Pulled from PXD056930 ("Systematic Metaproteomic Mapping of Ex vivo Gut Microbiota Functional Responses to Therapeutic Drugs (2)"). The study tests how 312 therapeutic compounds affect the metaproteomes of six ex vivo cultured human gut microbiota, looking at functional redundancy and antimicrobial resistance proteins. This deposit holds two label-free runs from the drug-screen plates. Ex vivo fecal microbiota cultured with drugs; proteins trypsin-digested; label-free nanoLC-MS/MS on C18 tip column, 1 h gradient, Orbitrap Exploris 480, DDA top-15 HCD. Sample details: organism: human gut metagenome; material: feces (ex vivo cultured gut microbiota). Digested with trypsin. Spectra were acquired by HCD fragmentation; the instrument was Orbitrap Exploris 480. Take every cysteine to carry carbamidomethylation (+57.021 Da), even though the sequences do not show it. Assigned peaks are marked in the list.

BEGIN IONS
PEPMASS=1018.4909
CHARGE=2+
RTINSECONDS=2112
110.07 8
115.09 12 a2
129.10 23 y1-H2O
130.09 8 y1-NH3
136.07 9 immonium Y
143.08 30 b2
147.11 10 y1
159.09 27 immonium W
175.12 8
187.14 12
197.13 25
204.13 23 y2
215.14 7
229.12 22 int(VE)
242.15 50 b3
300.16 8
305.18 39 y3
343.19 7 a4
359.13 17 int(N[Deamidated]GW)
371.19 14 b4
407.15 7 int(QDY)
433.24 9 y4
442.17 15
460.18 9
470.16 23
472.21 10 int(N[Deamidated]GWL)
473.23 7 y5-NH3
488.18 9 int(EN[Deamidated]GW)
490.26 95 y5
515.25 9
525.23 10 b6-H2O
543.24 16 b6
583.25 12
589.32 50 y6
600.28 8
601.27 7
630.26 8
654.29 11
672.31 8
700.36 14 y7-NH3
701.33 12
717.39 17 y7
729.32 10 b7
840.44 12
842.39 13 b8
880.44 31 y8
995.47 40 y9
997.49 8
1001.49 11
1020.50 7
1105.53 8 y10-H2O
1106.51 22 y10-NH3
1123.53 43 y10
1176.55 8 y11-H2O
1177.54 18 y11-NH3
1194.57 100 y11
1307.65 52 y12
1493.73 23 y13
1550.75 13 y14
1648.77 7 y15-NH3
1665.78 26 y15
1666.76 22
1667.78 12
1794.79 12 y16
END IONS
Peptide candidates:
- AAVEN[Deamidated]GWLAQDYQVGQTGK (prob. 0.99)
Elemental formula: C89H134N24O31 | Theoretical neutral mass: 2034.9647 Da | Precursor mass error: +1.3 ppm | Stretches of unproven order: none